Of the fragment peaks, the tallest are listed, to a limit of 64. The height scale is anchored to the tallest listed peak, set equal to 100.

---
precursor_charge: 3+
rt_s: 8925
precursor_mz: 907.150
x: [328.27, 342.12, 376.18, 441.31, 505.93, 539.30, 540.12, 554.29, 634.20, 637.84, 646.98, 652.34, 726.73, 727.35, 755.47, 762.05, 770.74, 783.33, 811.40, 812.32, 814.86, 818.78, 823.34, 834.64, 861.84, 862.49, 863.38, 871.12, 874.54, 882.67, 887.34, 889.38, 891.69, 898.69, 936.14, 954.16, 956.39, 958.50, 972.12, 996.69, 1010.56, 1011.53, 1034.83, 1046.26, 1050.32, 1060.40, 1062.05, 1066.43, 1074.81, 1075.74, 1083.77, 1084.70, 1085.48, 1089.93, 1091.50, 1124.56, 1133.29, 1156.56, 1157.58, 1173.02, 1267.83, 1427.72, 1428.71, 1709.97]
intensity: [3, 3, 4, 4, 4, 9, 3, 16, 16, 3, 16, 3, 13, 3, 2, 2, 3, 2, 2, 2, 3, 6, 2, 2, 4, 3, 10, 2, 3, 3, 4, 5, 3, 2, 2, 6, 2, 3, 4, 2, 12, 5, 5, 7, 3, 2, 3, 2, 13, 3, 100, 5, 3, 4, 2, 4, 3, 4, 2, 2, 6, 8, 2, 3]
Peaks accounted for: 376.18 = y(1) +K(tmt); 539.30 = y(2) +Y; 652.34 = y(3) +I; 812.32 = y(4) +C(cam); 1010.56 = y(6) +PT; 505.93 = y(6)++; 1124.56 = y(7) +N; 646.98 = y(9)++ +PA; 726.73 = y(10)++ +C(cam); 783.33 = y(11)++ +L; 862.49 = y(13)++ +SA; 936.14 = y(14)++ +F; 1083.77 = y(17)++ +PPT; 1133.29 = y(18)++ +V; 342.12 = b(3) +ILD; 554.29 = b(5) +IV; 996.69 = b(9); 1267.83 = b(12) +SAL; 634.20 = b(12)++; 1427.72 = b(13) +C(cam); 1709.97 = b(16) +PAN; 1074.81 = y(17)-H2O++; 540.12 = y(2) 13C; 1011.53 = y(6) 13C; 1428.71 = b(13) 13C
Possible sequences:
* ILDIVPPTFSALC(cam)PANPTC(cam)IYK(tmt), 0.99
Bonds covered: 14 of 21
Observed mass: 2718.428 Da

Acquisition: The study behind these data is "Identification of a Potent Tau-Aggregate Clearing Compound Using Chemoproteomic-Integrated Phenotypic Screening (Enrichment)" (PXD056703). The sample was prepared from Homo sapiens. Recorded for this sample: strain: SH-SY5Y; material: cell lysate; extract: streptavidin enrichment of probe-labelled proteins. Digestion: trypsin. Setup: Orbitrap Fusion Lumos, CID. Fragment masses are of low resolution, good to about 0.5 m/z.